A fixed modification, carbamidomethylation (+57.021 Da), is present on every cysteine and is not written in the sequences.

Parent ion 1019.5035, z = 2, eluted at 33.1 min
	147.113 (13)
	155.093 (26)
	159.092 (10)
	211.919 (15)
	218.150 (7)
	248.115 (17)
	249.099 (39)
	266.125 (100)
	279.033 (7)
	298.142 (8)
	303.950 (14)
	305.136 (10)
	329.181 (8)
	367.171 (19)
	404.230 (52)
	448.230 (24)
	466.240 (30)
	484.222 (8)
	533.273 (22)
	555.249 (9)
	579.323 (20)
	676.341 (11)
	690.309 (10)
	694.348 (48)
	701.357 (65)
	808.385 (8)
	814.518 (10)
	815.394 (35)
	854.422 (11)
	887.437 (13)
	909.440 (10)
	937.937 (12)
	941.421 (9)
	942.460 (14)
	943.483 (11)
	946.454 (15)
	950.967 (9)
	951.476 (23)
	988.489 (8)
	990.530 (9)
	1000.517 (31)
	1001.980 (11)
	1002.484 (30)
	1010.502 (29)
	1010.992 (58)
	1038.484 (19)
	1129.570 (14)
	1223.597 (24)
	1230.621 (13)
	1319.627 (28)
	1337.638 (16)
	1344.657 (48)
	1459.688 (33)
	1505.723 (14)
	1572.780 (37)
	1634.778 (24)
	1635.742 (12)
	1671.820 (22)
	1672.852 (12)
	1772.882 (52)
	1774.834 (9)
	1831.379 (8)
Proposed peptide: HQTVLDNTEGKNPAEWAK
Match confidence: 0.99
Molecular formula: C88H136N26O30
Theoretical neutral mass: 2036.9916 Da
Mass error: +0.4 ppm
Matched intensity: 80%
Bond coverage: 16 of 17
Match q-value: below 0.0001
Measured neutral mass: 2036.992 Da
Fragment ions: 147.113 [y1+], 159.092 [imm. W], 218.150 [y2+], 248.115 [b2-H2O+], 249.099 [b2-NH3+], 266.125 [b2+], 329.181 [int. QTV], 367.171 [b3+], 404.230 [y3+], 448.230 [b4-H2O+], 466.240 [b4+], 484.222 [int. PAEW], 533.273 [y4+], 579.323 [b5+], 676.341 [b6-H2O+], 694.348 [b6+], 701.357 [y6+], 808.385 [b7+], 815.394 [y7+], 909.440 [b8+], 937.937 [b17-NH3++], 942.460 [y17-NH3++], 943.483 [y8+], 946.454 [b17++], 950.967 [y17++], 1000.517 [y9+], 1010.502 [p-H2O++], 1010.992 [p-NH3++], 1038.484 [b9+], 1129.570 [y10+], 1223.597 [b11+], 1230.621 [y11+], 1319.627 [b12-H2O+], 1337.638 [b12+], 1344.657 [y12+], 1459.688 [y13+], 1505.723 [b14+], 1572.780 [y14+], 1634.778 [b15+], 1671.820 [y15+], 1772.882 [y16+]

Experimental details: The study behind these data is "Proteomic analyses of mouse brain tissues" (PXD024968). Biological source: Mus musculus. The digest was prepared with trypsin. Fragmentation by HCD; spectra measured on Q Exactive HF.